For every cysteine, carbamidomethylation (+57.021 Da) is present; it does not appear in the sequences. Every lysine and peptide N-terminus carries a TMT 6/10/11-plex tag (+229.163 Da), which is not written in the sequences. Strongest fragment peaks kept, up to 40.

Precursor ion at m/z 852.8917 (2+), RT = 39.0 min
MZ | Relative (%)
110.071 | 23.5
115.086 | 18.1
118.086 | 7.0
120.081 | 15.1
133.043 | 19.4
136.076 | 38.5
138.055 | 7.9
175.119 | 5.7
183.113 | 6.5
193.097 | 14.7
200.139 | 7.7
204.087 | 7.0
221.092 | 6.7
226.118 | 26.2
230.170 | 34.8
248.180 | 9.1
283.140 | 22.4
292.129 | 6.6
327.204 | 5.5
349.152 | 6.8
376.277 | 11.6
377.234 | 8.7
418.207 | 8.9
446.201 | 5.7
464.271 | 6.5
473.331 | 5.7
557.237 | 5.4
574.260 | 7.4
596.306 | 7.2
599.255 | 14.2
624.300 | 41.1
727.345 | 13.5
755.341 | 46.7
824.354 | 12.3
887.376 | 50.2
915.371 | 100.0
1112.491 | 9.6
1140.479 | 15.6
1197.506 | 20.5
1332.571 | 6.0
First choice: FSCMCPQGYQVV
Confidence: high, 99%
Mass error: +0.9 ppm
Intensity explained: 78%
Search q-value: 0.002
Protein match: EGF-containing fibulin-like extracellular matrix protein 1 (EFEMP1, Q12805)
Residues: 316-327
Taxon: Homo sapiens
Observed mass: 1703.769 Da
Cleavage: one end was not made by the enzyme
Stretches of unproven order: P6-Q7, Y9-V11
Ion assignments: y1 (118.086) | b1 (377.234) | b2 (464.271) | b3 (624.300) | b4 (755.341) | b5 (915.371) | b7 (1140.479) | b8 (1197.506) | y3-H2O (327.204) | a3 (596.306) | a4 (727.345) | a5 (887.376) | a7 (1112.491) | internal GY-CO (193.097) | internal GY (221.092) | internal PQ (226.118) | internal PQG (283.140) | internal YQ (292.129) | internal QGY (349.152) | internal PQGY (446.201) | internal PQGYQ (574.260) | imm(F) (120.081) | imm(C(cam)) (133.043) | imm(Y) (136.076) | tag ion (230.170)

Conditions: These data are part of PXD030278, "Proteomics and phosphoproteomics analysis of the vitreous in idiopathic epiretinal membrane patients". The sample under study is from Homo sapiens. The sample: material: vitreous humor. The proteins had been digested by trypsin. Instrument: Orbitrap Exploris 480; fragmentation: HCD.